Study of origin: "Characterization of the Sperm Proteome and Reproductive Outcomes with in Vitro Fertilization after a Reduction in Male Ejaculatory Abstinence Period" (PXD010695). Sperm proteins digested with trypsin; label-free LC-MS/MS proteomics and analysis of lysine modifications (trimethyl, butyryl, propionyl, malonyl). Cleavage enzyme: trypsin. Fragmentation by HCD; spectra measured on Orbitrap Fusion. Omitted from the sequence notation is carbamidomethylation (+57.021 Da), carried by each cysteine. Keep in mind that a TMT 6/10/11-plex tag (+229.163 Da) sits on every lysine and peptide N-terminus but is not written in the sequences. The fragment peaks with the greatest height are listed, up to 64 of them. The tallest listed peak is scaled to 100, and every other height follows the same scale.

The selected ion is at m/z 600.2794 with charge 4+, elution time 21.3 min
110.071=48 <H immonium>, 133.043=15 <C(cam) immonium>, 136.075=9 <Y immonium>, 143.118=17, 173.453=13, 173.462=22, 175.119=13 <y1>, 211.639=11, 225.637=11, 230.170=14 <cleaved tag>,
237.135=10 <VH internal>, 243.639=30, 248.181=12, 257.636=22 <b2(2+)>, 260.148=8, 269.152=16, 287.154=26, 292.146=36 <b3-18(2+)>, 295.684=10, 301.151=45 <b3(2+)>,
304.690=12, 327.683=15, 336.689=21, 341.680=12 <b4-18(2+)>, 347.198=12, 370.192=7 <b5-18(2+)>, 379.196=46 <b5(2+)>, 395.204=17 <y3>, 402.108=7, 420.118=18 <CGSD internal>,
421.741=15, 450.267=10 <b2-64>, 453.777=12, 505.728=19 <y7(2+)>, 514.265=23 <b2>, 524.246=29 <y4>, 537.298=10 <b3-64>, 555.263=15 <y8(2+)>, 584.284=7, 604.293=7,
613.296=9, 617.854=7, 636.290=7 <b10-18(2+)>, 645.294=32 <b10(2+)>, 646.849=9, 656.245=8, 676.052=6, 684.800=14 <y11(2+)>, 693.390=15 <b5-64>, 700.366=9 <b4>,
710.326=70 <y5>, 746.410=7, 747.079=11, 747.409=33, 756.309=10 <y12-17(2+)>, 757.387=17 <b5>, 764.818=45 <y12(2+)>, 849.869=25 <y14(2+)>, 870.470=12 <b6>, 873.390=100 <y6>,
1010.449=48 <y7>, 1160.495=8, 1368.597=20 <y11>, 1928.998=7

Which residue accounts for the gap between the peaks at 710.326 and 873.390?
Measured gap 163.064 versus residue mass 163.063: a match to tyrosine (Y).

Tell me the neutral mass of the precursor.
It is 2397.088 Da, since (m/z − 1.00728) × 4 gives that value.

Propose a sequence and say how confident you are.
M(+15.99)HSVGICGSDVHYWEYGR (99%)

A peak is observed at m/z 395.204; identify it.
The peak at m/z 395.204 comes from y3, that is, the last 3 residues (YGR), charge 1+.

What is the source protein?
Sorbitol dehydrogenase (SORD, Q00796), residues 39 to 56.

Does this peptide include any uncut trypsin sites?
There are none.

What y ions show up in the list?
y1, y3, y4, y5, y6, y7, y8, y11, y12 and y14.